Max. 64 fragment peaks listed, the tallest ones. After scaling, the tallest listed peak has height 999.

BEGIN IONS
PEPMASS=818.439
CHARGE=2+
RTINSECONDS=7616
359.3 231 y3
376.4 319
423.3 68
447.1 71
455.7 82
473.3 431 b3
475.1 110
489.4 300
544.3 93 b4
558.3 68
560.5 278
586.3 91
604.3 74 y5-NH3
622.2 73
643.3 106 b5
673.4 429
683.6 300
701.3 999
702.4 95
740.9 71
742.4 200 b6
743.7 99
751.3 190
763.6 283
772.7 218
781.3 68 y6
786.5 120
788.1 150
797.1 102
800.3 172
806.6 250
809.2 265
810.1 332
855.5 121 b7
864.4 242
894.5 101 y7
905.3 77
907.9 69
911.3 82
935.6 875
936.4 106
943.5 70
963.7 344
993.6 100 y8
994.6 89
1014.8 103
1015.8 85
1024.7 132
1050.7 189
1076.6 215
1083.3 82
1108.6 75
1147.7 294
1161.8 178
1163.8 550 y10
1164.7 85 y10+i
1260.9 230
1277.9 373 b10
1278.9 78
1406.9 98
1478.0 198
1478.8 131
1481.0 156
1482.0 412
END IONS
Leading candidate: [TMT6plex]-GADAVVLC[Carbamidomethyl]FDLAR
Assignment confidence: secure
PTMs: a TMT 6/10/11-plex tag on the N-terminus and carbamidomethylation on C8 | Elemental formula: C69[13C]4H119N18[15N]O21S | Monoisotopic mass: 1634.8653 Da | Explained intensity: 20% | Bond coverage: 6 of 12 | Protein match: RAB36 member RAS oncogene family protein (PAPYR_5851, A0ABQ8UGS7) | Observed mass: 1634.863 Da | Order taken from the database: G1-D3, C8-D10, L11-R13

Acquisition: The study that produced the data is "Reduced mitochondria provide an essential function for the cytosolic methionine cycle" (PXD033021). Organism(s): Paratrimastix pyriformis. Sample details: material: cells; tmt channels: differential centrifugation subcellular fractions (LOPIT). Digested with trypsin. Fragmentation: CID; instrument: Orbitrap Fusion. Fragments were measured at unit resolution, so match them within 0.5 m/z.